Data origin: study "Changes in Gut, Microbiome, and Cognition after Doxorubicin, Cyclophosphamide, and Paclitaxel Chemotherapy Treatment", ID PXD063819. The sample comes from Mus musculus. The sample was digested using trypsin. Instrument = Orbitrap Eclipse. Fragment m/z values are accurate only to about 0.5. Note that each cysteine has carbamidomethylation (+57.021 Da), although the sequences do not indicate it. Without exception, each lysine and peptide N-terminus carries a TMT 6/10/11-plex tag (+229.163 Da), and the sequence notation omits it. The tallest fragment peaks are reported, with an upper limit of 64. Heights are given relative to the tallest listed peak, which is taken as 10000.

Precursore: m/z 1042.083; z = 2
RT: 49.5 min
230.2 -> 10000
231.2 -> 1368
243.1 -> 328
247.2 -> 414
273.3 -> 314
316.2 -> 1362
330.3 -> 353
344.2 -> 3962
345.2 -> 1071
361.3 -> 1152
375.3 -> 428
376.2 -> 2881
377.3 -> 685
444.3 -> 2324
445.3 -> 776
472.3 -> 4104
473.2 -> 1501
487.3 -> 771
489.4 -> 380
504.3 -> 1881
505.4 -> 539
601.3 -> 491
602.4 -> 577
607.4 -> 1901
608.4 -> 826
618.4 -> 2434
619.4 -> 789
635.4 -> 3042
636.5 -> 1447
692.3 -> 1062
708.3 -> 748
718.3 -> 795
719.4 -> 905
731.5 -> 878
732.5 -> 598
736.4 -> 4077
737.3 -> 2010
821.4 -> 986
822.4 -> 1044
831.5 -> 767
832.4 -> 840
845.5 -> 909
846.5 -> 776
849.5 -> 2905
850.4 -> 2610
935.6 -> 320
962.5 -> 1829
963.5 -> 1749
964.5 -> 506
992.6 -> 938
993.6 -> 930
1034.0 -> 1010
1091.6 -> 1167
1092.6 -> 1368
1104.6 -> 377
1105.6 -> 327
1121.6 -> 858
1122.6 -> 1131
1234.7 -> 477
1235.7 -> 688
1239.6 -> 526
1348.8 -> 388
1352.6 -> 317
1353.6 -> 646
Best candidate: NQYTLIEFNLNQK
Assignment confidence: confident
Modified residues: only the fixed ones
Calculated mass: 2082.1515 Da
Explained intensity: 61%
Bond coverage: 12 of 12
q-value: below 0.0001
Protein's organism: Mus musculus
Observed mass: 2082.151 Da
Annotated peaks: [(316.2, "a1"), (344.2, "b1"), (376.2, "y1"), (377.3, "y1 13C"), (444.3, "a2"), (472.3, "b2"), (473.2, "b2 13C"), (487.3, "y2-NH3"), (504.3, "y2"), (505.4, "y2 13C"), (601.3, "y3-NH3"), (607.4, "a3"), (618.4, "y3"), (619.4, "y3 13C"), (635.4, "b3"), (636.5, "b3 13C"), (708.3, "a4"), (718.3, "b4-H2O"), (719.4, "b4-NH3"), (731.5, "y4"), (736.4, "b4"), (737.3, "b4 13C"), (821.4, "a5"), (831.5, "b5-H2O"), (832.4, "b5-NH3"), (845.5, "y5"), (849.5, "b5"), (962.5, "b6"), (992.6, "y6"), (1091.6, "b7"), (1104.6, "y7-NH3"), (1105.6, "y7-NH3 13C"), (1121.6, "y7"), (1234.7, "y8"), (1352.6, "b9")]